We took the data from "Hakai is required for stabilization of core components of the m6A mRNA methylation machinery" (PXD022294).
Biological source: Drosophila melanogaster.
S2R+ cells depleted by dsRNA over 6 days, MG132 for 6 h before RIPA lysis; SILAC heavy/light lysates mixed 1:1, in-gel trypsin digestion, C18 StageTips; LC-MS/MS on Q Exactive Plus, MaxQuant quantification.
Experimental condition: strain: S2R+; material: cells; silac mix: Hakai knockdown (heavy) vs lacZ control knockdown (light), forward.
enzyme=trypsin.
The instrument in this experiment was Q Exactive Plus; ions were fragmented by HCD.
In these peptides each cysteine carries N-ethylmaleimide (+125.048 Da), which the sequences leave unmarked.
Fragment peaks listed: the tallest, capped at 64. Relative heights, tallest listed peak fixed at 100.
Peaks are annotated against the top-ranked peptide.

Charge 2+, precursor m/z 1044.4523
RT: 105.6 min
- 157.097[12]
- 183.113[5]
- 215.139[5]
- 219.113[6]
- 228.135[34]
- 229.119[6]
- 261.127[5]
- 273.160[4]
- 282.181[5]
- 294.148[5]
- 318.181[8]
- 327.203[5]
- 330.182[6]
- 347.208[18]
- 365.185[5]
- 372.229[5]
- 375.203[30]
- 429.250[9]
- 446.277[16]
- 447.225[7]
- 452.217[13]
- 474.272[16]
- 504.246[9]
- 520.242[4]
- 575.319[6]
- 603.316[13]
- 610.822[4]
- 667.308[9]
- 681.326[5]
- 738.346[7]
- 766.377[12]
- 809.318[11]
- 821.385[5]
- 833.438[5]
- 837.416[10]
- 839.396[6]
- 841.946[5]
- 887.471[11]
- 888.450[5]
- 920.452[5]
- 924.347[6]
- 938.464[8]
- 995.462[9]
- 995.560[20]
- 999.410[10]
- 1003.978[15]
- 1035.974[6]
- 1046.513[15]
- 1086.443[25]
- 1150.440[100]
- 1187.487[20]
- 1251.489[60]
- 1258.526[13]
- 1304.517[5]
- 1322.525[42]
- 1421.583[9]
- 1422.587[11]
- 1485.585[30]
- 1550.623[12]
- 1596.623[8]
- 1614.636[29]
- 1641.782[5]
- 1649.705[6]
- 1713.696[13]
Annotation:
m/z 157.097: b_2
m/z 219.113: int(AF)
m/z 228.135: b_3
m/z 229.119: int(VE)
m/z 294.148: y_2
m/z 318.181: int(VAF)
m/z 347.208: a_4
m/z 365.185: y_3
m/z 375.203: b_4
m/z 446.277: a_5
m/z 447.225: int(AFVE)
m/z 452.217: y_4
m/z 474.272: b_5
m/z 575.319: a_6
m/z 603.316: b_6
m/z 766.377: b_7
m/z 809.318: y_6
m/z 837.416: b_8
m/z 920.452: b_9-H2O
m/z 924.347: y_7
m/z 938.464: b_9
m/z 1086.443: y_9-CH4SO
m/z 1150.440: y_9
m/z 1187.487: y_10-CH4SO
m/z 1251.489: y_10
m/z 1258.526: y_11-CH4SO
m/z 1304.517: y_11-H2O
m/z 1322.525: y_11
m/z 1421.583: y_12-CH4SO
m/z 1422.587: y_12-CH4SO M+1
m/z 1485.585: y_12
m/z 1596.623: y_13-H2O
m/z 1614.636: y_13
m/z 1649.705: y_14-CH4SO
m/z 1713.696: y_14
Interpretation: GVAFVEYATPEDCESAM[+15.9949]K
Estimated probability: 0.99
Elemental formula: C90H134N20O33S2; Protein match: LD23870p (RnpS1, Q9VHC0); Protein positions: 262-279; Order taken from the database: G1-V2, P10-E11, C13-E14, M17-K18